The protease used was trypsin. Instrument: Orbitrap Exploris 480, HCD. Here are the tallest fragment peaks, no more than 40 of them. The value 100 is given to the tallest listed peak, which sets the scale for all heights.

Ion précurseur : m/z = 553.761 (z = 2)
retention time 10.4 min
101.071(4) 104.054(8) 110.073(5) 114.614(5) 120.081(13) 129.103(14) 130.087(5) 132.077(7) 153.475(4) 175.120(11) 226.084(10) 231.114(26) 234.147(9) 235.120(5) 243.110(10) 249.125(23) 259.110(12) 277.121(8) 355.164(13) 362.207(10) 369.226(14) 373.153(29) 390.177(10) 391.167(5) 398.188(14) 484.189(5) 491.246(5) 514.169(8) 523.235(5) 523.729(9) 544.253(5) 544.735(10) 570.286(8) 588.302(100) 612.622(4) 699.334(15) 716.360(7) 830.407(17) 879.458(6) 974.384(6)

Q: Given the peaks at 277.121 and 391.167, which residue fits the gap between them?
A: With a residue mass of 114.043, asparagine (N) matches the gap of 114.046.

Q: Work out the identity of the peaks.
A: y2 +SK (234.147) | y3 +Q (362.207) | y4 +E (491.246) | y5 +P (588.302) | y6 +Q (716.360) | y7 +N (830.407) | b2 +EF (277.121) | b3 +N (391.167) | y1-H2O (129.103) | y1-NH3 (130.087) | y5-H2O (570.286) | y6-NH3 (699.334) | b2-H2O (259.110) | b3-H2O (373.153) | a2 (249.125) | internal NQ (243.110) | internal QPE (355.164) | Imm-Q (101.071) | Imm-F (120.081)

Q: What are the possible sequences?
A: EFNQPEQSK, probability 99%

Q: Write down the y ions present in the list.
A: y2, y3, y4, y5, y6 and y7.

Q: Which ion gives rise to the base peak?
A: m/z 588.302 is labelled y5, which refers to the last 5 residues (PEQSK), charge 1+.